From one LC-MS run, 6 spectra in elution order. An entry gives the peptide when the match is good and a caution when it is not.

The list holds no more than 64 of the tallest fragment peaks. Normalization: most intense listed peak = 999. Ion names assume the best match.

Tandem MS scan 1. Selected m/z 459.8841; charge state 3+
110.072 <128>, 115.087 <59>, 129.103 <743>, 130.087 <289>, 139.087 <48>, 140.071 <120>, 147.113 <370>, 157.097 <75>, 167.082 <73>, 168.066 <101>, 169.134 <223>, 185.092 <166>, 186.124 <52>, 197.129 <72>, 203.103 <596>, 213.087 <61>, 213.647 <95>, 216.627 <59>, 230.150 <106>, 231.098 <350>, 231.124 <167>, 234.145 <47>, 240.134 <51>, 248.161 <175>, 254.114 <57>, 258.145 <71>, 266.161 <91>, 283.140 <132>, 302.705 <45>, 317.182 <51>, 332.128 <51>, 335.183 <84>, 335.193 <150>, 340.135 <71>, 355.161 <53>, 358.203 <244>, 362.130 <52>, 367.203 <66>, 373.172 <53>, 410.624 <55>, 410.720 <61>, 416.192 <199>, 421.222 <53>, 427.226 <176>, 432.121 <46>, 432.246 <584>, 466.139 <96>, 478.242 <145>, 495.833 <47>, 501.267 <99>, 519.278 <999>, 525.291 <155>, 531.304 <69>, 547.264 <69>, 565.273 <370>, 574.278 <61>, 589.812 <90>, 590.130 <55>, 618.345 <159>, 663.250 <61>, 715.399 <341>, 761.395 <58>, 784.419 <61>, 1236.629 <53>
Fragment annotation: [(110.07, "imm(H)"), (129.10, "y1-H2O"), (130.09, "y1-NH3"), (147.11, "y1"), (157.10, "internal-SP-CO"), (167.08, "internal-SP-H2O"), (169.13, "internal-PV-CO"), (185.09, "internal-SP"), (197.13, "internal-PV"), (203.10, "a2"), (213.09, "b2-H2O"), (216.63, "y4++"), (230.15, "y2-H2O"), (231.10, "b2"), (240.13, "internal-EK-H2O"), (248.16, "y2"), (258.15, "internal-EK"), (266.16, "internal-KH"), (283.14, "b5-H3PO4++"), (317.18, "y3-H2O"), (332.13, "b5++"), (335.19, "y3"), (358.20, "y7++"), (373.17, "internal-SPST"), (427.23, "precursor-H3PO4+++"), (432.25, "y4"), (478.24, "b4-H2O"), (501.27, "y5-H2O"), (519.28, "y5"), (525.29, "y10-H3PO4++"), (565.27, "b5-H3PO4"), (574.28, "y10++"), (589.81, "y11-H3PO4++"), (618.35, "y6"), (663.25, "b5"), (715.40, "y7"), (761.40, "b7-H3PO4"), (784.42, "y8-H3PO4")]
Sequence: TEKHS(ph)PVSPSTK 99%
Formula: C55H93N16O23P
Theoretical neutral mass: 1376.6337 Da
Taxon: Homo sapiens
Precursor neutral mass: 1376.630 Da

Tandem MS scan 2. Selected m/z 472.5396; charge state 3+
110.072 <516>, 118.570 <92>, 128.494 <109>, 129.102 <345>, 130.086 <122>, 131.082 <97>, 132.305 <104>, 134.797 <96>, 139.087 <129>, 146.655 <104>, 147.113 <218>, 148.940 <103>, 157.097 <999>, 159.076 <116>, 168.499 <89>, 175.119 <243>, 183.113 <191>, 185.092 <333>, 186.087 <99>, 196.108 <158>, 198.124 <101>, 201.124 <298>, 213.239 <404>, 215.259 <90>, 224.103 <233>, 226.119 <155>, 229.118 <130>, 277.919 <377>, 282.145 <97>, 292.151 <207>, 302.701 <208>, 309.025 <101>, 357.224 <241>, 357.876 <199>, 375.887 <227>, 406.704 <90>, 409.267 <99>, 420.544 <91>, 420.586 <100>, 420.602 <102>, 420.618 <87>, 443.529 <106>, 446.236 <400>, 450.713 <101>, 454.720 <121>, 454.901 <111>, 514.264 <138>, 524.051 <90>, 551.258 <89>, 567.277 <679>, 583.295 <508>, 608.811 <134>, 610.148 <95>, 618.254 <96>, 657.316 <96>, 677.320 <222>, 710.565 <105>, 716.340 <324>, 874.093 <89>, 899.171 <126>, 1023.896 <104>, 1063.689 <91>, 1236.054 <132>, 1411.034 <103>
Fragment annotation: [(110.07, "imm(H)"), (157.10, "a2"), (175.12, "y1"), (185.09, "b2"), (224.10, "b3-H2O"), (292.15, "y5++"), (443.53, "y12+++"), (446.24, "y4"), (454.72, "y8++"), (567.28, "y11-H3PO4++"), (583.30, "y5")]
Sequence: SPGS(ph)VSTHHSSPR 85%
Formula: C54H87N20O23P
Theoretical neutral mass: 1414.5991 Da
Taxon: Homo sapiens
Precursor neutral mass: 1414.597 Da

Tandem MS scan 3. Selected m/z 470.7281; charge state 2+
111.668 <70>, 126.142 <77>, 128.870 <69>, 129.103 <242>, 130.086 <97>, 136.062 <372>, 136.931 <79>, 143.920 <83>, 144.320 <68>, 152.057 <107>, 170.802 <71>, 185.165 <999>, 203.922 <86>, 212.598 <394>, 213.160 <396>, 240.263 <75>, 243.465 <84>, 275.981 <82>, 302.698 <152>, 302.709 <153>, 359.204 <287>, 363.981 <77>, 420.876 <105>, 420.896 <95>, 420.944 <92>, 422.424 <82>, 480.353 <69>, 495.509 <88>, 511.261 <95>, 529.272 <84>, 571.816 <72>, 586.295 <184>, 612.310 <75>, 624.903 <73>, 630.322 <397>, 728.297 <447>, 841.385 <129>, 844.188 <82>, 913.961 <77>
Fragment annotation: [(185.17, "a2"), (213.16, "b2"), (359.20, "y3"), (529.27, "y5-H3PO4"), (630.32, "y6-H3PO4"), (728.30, "y6"), (841.39, "y7")]
Sequence: VLTTS(ph)PSR 75%; or VLTT(ph)SPSR 20%
Taxon: Homo sapiens
Precursor neutral mass: 939.442 Da

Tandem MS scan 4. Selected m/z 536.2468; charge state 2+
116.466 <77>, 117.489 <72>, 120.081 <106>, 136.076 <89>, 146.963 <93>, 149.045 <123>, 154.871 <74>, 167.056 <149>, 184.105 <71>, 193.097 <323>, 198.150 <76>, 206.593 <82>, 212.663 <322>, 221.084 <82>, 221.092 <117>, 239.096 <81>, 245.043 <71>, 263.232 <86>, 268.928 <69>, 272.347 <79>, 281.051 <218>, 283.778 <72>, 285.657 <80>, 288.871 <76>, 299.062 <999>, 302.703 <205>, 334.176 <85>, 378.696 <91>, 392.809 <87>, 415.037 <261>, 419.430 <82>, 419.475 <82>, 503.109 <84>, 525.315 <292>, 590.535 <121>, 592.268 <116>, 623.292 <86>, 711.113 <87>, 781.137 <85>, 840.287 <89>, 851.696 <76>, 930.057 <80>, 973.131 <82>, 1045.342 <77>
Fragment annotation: [(136.08, "imm(Y)"), (193.10, "a2"), (221.09, "b2"), (334.18, "b3"), (525.32, "y5-H3PO4"), (623.29, "y5")]
Sequence: GYLDPAVT(ph)R 90%
Formula: C44H71N12O17P
Theoretical neutral mass: 1070.4798 Da
Taxon: Homo sapiens
Precursor neutral mass: 1070.479 Da

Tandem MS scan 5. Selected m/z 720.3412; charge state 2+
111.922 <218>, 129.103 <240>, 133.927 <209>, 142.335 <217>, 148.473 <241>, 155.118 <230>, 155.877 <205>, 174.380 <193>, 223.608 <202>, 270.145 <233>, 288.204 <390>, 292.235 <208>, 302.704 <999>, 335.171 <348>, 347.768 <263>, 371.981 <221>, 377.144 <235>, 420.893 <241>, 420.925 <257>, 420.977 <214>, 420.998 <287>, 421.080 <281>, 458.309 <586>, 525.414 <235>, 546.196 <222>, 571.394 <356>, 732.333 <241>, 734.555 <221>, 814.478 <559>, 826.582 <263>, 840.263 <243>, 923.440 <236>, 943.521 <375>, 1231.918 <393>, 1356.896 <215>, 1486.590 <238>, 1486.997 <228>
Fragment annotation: [(288.20, "y2"), (458.31, "y4"), (571.39, "y5"), (814.48, "y7"), (943.52, "y8")]
Sequence: ES(ph)SIENEIAVLR 50%; or ESS(ph)IENEIAVLR 35%
Taxon: Homo sapiens
Precursor neutral mass: 1438.668 Da

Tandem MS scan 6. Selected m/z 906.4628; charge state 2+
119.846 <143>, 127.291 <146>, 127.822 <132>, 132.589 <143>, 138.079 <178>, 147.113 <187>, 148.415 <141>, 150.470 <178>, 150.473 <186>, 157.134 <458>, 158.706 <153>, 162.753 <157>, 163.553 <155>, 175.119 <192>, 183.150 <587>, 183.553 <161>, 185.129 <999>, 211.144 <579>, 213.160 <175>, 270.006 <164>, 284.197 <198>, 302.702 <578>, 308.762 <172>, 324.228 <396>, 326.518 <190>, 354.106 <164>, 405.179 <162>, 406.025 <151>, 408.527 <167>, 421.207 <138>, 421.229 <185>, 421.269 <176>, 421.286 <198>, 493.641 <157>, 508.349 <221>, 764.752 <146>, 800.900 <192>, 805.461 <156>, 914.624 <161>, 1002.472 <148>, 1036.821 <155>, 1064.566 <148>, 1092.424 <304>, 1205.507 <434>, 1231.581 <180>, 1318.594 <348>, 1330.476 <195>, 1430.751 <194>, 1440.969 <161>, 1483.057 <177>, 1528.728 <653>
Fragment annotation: [(147.11, "y1"), (157.13, "a2"), (185.13, "b2"), (284.20, "b3"), (324.23, "internal-PIL"), (1092.42, "y9"), (1205.51, "y10"), (1318.59, "y11"), (1430.75, "y13-H3PO4"), (1528.73, "y13")]
Sequence: AIVPILLDANVS(ph)TYDK 45%; or AIVPILLDANVSTY(ph)DK 25%; or AIVPILLDANVST(ph)YDK 20%
Taxon: Homo sapiens
Precursor neutral mass: 1810.911 Da

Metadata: This sample is of Homo sapiens origin. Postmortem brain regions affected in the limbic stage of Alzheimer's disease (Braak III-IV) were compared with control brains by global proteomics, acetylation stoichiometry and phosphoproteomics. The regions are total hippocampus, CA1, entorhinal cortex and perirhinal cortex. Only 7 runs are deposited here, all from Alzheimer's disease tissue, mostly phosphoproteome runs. Enzyme: trypsin. Mass spectrometer Q Exactive HF, fragmentation HCD.